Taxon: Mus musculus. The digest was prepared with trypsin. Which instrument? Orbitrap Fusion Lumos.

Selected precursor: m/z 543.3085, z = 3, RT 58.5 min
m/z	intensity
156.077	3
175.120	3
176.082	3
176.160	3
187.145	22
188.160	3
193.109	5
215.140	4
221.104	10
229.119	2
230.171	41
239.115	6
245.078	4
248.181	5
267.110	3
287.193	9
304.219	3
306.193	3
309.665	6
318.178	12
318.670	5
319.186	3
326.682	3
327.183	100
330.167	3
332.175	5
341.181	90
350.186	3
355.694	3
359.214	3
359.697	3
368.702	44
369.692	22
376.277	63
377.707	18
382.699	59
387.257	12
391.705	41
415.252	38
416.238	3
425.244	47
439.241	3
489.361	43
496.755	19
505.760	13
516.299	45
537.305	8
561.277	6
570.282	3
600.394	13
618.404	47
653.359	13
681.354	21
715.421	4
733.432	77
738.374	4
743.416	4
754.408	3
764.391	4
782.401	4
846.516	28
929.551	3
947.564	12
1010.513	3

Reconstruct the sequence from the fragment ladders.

The 3+ precursor at m/z 543.3085 corresponds to a neutral mass of 1626.904 Da.

Series: y; read from: C-terminus; start: water plus a proton (19.018):
y1 376.277: +357.259 = K(+229.16)
y2 489.361: +113.084 = L/I
y3 618.404: +129.043 = E
y4 733.432: +115.028 = D
y5 846.516: +113.084 = L/I
y6 947.564: +101.048 = T
What remains between the final y ion and the whole peptide (MH+)? 680.35 = a gap of unknown composition

b ladder as read from the N-terminus, with a proton (1.007) as the base:
b1 287.193: +286.186 = G with the terminal +229.16
b2 415.252: +128.059 = Q
b4 681.354: +266.102 = possibly E + H
b5 782.401: +101.047 = T
b7 1010.513: +228.112 = possibly D + L/I, or E + V, or M + P
MH+ less water exceeds the last b ion by 599.39, corresponding to a gap of unknown composition

These steps get as far as [+229.1629]-GQ[266.102 Da]TLDELK[+229.1629], leaving the gaps open. L is written for L/I.

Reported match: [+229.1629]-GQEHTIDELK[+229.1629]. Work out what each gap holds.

The gap of 266.102 is EH, calculated 266.102.
Its calculated mass is 1626.898 Da, and the precursor gives 1626.904.

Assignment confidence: confident, 99%
Annotation: y(1) +K[+229.1629] (376.277) | y(2) +L (489.361) | y(3) +E (618.404) | y(4) +D (733.432) | y(5) +I (846.516) | y(6) +T (947.564) | b(1) +[+229.1629]-G (287.193) | b(2) +Q (415.252) | b(4) +EH (681.354) | b(4)++ (341.181) | b(5) +T (782.401) | b(5)++ (391.705) | b(7) +ID (1010.513) | b(7)++ (505.760) | b(8)++ +E (570.282) | y(3)-H2O (600.394) | y(4)-H2O (715.421) | y(6)-H2O (929.551) | b(4)-H2O++ (332.175) | b(5)-H2O (764.391) | b(5)-H2O++ (382.699) | b(6)-H2O++ (439.241) | b(7)-H2O++ (496.755) | b(8)-H2O++ (561.277) | a(2) (387.257) | a(3) (516.299) | a(4) (653.359) | a(5) (754.408) | parent-H2O+++ (537.305) | int(TI-CO) (187.145) | int(TI) (215.140) | int(HT-H2O) (221.104) | int(ID) (229.119) | int(HT) (239.115) | int(DE) (245.078) | int(EH) (267.110) | int(TID) (330.167) | whole tag (230.171)